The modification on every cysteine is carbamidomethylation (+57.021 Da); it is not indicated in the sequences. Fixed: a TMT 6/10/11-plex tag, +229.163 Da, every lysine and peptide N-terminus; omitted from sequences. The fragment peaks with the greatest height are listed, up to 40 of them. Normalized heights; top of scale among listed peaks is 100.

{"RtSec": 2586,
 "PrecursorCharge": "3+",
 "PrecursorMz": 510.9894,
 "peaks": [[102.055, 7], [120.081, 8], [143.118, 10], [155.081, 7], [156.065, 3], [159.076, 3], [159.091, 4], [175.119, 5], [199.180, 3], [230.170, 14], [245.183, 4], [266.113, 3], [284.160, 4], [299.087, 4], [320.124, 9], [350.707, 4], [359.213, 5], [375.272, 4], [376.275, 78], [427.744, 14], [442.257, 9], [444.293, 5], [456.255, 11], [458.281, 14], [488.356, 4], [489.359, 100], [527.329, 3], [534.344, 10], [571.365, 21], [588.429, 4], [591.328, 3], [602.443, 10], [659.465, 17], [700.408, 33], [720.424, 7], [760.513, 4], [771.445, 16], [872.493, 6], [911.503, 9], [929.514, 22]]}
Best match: EVLEATGIIK
Chance of being right: 99%
Other candidates: none
Modified residues: only the fixed ones
Chemical formula: C64[13C]8H125N13[15N]2O20
Theoretical neutral mass: 1529.9434 Da
Precursor error: +1.9 ppm
Explained intensity: 72%
Cleavages seen: 9 of 9
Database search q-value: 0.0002
Precursor neutral mass: 1529.946 Da
Annotation: imm(E) (102.055); internal-TG (159.076); tag ion (230.170); y2++ (245.183); b1 (359.213); y1 (376.275); b2 (458.281); y2 (489.359); b3 (571.365); y3 (602.443); y4 (659.465); b4 (700.408); y5 (760.513); b5 (771.445); b6 (872.493); b7-H2O (911.503); b7 (929.514)

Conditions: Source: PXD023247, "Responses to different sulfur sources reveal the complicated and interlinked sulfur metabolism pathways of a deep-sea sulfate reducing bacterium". Species: Oceanidesulfovibrio marinus. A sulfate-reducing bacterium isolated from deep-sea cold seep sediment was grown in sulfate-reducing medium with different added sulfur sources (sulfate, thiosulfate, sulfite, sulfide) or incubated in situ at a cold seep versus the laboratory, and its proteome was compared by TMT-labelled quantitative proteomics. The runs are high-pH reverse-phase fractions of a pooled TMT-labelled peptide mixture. Recorded for this sample: run type: fraction series; strain: CS1; material: cells. Protein digestion was performed with trypsin. The fragmentation method was HCD, and the measurements were made on Q Exactive Plus.